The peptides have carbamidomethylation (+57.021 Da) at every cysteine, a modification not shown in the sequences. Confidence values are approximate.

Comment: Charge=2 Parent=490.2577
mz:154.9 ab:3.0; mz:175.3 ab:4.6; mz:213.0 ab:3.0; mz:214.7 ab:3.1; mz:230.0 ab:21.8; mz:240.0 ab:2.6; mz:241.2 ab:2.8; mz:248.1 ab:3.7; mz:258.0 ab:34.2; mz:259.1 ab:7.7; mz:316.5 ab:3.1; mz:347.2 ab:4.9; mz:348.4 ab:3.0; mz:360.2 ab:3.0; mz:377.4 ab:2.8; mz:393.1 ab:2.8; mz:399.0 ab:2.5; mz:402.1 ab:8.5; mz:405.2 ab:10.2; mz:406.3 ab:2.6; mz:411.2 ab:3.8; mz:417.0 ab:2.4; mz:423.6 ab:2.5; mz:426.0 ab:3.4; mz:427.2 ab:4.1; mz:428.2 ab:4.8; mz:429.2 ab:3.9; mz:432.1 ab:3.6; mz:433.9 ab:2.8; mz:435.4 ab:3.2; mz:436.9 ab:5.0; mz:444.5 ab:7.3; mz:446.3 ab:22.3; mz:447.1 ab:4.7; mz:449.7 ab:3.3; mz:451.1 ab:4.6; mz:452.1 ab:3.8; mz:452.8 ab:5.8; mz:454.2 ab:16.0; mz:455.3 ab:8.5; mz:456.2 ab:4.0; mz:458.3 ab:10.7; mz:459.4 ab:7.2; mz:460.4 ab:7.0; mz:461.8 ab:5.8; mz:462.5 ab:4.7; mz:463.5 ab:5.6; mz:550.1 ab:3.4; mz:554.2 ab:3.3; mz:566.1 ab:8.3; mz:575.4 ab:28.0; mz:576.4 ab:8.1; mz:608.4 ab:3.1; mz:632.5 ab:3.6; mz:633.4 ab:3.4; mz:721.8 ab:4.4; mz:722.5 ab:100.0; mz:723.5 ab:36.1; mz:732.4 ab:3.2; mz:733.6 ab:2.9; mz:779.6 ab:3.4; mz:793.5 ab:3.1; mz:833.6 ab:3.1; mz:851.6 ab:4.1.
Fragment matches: 230.0 a2, 240.0 b2-H2O, 241.2 b2-NH3, 258.0 b2, 405.2 b3, 406.3 b3 isotope, 575.4 y4, 576.4 y4 isotope, 722.5 y5, 723.5 y5 isotope
ID: KEFKEEK[Acetyl]
Posterior probability: 65%
Not ruled out: KEFK[Acetyl]EEK (confidence 25%)
The peaks do not settle the modification site.

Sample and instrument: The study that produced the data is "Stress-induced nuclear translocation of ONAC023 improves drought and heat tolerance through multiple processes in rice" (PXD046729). Organism: Oryza sativa. Sample conditions: strain: Zhonghua 11 (japonica); material: seedlings; extract: anti-FLAG immunoprecipitation, in-gel trypsin digest. Instrument = LTQ Orbitrap Velos. Fragment m/z values are accurate only to about 0.5.